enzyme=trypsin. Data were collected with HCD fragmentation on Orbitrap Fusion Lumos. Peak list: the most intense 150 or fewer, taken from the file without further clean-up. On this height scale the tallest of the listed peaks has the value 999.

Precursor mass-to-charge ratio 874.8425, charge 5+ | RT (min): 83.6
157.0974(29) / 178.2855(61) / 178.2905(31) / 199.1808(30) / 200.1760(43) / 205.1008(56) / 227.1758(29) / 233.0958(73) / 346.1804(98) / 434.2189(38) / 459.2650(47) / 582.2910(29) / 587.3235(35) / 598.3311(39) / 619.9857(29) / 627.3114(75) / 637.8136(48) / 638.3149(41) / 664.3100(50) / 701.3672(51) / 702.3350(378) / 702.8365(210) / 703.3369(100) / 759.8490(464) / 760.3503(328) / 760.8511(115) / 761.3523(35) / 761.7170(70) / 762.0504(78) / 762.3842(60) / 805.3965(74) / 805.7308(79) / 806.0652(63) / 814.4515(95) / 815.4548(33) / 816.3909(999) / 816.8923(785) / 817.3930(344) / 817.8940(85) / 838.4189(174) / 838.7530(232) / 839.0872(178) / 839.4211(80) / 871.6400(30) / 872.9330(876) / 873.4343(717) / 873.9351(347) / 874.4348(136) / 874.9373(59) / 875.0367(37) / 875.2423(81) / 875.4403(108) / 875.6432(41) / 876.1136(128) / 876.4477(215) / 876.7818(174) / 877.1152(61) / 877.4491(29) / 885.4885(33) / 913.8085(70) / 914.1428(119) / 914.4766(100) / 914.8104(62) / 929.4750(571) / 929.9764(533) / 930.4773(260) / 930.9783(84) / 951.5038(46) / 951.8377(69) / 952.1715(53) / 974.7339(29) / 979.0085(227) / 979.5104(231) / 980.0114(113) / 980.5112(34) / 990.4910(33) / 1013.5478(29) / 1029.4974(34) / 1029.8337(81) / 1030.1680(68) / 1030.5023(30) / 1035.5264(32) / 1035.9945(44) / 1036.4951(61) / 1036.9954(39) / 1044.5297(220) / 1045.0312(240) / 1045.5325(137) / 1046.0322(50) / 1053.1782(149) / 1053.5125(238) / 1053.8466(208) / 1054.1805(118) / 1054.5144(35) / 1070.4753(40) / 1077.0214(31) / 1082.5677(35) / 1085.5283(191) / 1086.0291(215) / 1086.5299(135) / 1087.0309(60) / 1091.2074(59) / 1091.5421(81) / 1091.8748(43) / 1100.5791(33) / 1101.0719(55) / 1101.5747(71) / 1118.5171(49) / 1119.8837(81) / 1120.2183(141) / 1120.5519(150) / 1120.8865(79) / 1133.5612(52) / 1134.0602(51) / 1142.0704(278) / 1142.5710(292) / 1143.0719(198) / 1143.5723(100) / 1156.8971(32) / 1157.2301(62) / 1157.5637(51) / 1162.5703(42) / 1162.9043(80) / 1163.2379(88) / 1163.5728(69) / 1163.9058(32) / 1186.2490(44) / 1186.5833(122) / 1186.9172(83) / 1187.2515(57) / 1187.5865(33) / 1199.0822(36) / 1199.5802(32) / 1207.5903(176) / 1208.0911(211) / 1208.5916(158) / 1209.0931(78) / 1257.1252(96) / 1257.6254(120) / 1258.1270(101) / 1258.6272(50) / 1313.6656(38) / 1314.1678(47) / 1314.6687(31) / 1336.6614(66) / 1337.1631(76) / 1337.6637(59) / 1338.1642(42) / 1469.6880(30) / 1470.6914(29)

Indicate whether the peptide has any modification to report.
Yes, as follows: carbamidomethylation on C18.

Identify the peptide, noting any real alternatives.
TMLLQNIAQSIAYNHPDC[Carbamidomethyl]VLMVLLIDERPEEVTEMQR (very high)

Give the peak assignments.
199.1808 (internal-LL-CO); 205.1008 (a2); 227.1758 (internal-LL); 233.0958 (b2); 346.1804 (b3); 434.2189 (y3); 459.2650 (b4); 582.2910 (y14 3+); 587.3235 (b5); 619.9857 (y15 3+); 637.8136 (y10 2+); 638.3149 (y10 2+ isotope); 664.3100 (y5); 701.3672 (b6); 702.3350 (y11 2+); 702.8365 (y11 2+ isotope); 703.3369 (y11 2+ 2nd isotope); 759.8490 (y12 2+); 760.3503 (y12 2+ isotope); 760.8511 (y12 2+ 2nd isotope); 761.3523 (y12 2+ 3rd isotope); 814.4515 (b7); 815.4548 (b7 isotope); 816.3909 (y13 2+); 816.8923 (y13 2+ isotope); 817.3930 (y13 2+ 2nd isotope); 817.8940 (y13 2+ 3rd isotope); 872.9330 (y14 2+); 873.4343 (y14 2+ isotope); 873.9351 (y14 2+ 2nd isotope); 874.4348 (y14 2+ 3rd isotope); 885.4885 (b8); 929.4750 (y15 2+); 929.9764 (y15 2+ isotope); 930.4773 (y15 2+ 2nd isotope); 930.9783 (y15 2+ 3rd isotope); 979.0085 (y16 2+); 979.5104 (y16 2+ isotope); 980.0114 (y16 2+ 2nd isotope); 980.5112 (y16 2+ 3rd isotope); 1013.5478 (b9); 1029.4974 (y25 3+); 1029.8337 (y25 3+ isotope); 1030.1680 (y25 3+ 2nd isotope); 1030.5023 (y25 3+ 3rd isotope); 1035.5264 (y17-H2O 2+); 1035.9945 (b18 2+); 1036.4951 (b18 2+ isotope); 1036.9954 (b18 2+ 2nd isotope); 1044.5297 (y17 2+); 1045.0312 (y17 2+ isotope); 1045.5325 (y17 2+ 2nd isotope); 1046.0322 (y17 2+ 3rd isotope); 1053.1782 (y26 3+); 1053.5125 (y26 3+ isotope); 1053.8466 (y26 3+ 2nd isotope); 1054.1805 (y26 3+ 3rd isotope); 1077.0214 (b19-NH3 2+); 1082.5677 (b10-H2O); 1085.5283 (b19 2+); 1086.0291 (b19 2+ isotope); 1086.5299 (b19 2+ 2nd isotope); 1087.0309 (b19 2+ 3rd isotope); 1100.5791 (b10); 1101.0719 (y18 2+); 1101.5747 (y18 2+ isotope); 1118.5171 (y9); 1119.8837 (y28 3+); 1120.2183 (y28 3+ isotope); 1120.5519 (y28 3+ 2nd isotope); 1120.8865 (y28 3+ 3rd isotope); 1133.5612 (b20-NH3 2+); 1134.0602 (b20-NH3 2+ isotope); 1142.0704 (b20 2+); 1142.5710 (b20 2+ isotope); 1143.0719 (b20 2+ 2nd isotope); 1143.5723 (b20 2+ 3rd isotope); 1162.5703 (y29 3+); 1162.9043 (y29 3+ isotope); 1163.2379 (y29 3+ 2nd isotope); 1163.5728 (y29 3+ 3rd isotope); 1186.2490 (y30 3+); 1186.5833 (y30 3+ isotope); 1186.9172 (y30 3+ 2nd isotope); 1187.2515 (y30 3+ 3rd isotope); 1199.0822 (b21-NH3 2+); 1199.5802 (b21-NH3 2+ isotope); 1207.5903 (b21 2+); 1208.0911 (b21 2+ isotope); 1208.5916 (b21 2+ 2nd isotope); 1209.0931 (b21 2+ 3rd isotope); 1257.1252 (b22 2+); 1257.6254 (b22 2+ isotope); 1258.1270 (b22 2+ 2nd isotope); 1258.6272 (b22 2+ 3rd isotope); 1313.6656 (b23 2+); 1314.1678 (b23 2+ isotope); 1314.6687 (b23 2+ 2nd isotope); 1336.6614 (y22 2+); 1337.1631 (y22 2+ isotope); 1337.6637 (y22 2+ 2nd isotope); 1338.1642 (y22 2+ 3rd isotope)

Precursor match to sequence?
By calculation the m/z is 874.8389, which means an error of +4.2 ppm.